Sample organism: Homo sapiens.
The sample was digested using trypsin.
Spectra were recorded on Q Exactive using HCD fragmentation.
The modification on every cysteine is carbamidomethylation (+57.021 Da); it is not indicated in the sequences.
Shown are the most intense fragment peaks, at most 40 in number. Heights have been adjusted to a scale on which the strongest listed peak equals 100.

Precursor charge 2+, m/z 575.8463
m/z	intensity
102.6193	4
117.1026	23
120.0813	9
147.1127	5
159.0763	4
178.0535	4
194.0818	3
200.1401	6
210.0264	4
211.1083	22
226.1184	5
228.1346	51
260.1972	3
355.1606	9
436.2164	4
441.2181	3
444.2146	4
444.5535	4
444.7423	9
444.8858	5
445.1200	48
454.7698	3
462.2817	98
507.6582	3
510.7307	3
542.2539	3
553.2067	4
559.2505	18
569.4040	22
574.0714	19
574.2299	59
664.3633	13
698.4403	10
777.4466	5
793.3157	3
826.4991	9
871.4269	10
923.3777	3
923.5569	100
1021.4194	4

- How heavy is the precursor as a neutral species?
  1149.678 Da. Working: subtract the proton mass 1.00728 from the m/z, then multiply by 2.

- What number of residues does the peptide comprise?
  10 residues in total.

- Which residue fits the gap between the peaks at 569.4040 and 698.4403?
  A gap of 129.0363 fits glutamate (E), residue mass 129.0426.

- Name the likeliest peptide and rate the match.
  VQPQEPLVLK
Estimated probability: 99%
Alternatives: none

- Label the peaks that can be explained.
  923.56 y8, 462.28 y8++, 228.13 b2, 569.40 y5, 211.11 b2-NH3, 664.36 internal PQEPLV, 698.44 y6, 355.16 internal PQE, 826.50 y7, 200.14 a2, 147.11 y1, 226.12 internal QP, 436.22 b4-NH3, 260.20 y2

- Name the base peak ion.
  Assignment for m/z 923.5569: y8, i.e. the last 8 residues (PQEPLVLK), charge 1+.